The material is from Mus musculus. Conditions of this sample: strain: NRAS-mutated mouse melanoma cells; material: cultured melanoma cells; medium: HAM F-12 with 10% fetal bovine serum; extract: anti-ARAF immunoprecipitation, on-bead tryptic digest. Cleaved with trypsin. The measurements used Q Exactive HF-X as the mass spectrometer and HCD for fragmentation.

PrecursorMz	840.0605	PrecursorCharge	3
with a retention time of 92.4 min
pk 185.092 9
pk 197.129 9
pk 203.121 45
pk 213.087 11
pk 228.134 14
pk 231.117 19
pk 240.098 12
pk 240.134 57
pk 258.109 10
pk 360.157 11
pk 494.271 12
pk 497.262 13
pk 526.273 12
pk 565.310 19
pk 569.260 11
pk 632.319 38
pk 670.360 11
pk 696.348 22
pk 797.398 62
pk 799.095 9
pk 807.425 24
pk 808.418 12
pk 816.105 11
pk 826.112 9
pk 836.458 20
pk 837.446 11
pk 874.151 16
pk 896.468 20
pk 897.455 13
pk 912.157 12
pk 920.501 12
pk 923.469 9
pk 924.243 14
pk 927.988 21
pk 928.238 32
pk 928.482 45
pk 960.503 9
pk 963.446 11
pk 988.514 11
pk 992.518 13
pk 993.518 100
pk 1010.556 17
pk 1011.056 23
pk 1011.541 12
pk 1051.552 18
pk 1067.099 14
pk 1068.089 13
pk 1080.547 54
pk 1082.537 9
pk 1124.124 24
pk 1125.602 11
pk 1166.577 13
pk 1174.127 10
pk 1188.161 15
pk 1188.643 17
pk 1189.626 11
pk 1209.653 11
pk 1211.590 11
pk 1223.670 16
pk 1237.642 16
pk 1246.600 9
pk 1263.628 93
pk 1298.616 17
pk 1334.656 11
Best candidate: SSTESLMNLEQSMSPVTMATFAR - 90%
Mods: none | Calculated mass: 2517.1549 Da | Precursor mass error: +1.9 ppm | Matched intensity: 27% | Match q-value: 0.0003 | From protein: Filamin A-interacting protein 1-like (Filip1l, Q6P6L0) | Protein positions: 959-981 | Species: Mus musculus | Stretches of unproven order: S1-L9, E10-Q11, T20-R23
Assignments:
y4 494.271
y5 565.310
y6 696.348
y7 797.398
y8 896.468
y9 993.518
y9++ 497.262
y10 1080.547
y11 1211.590
y12 1298.616
b9 963.446
b3-H2O 258.109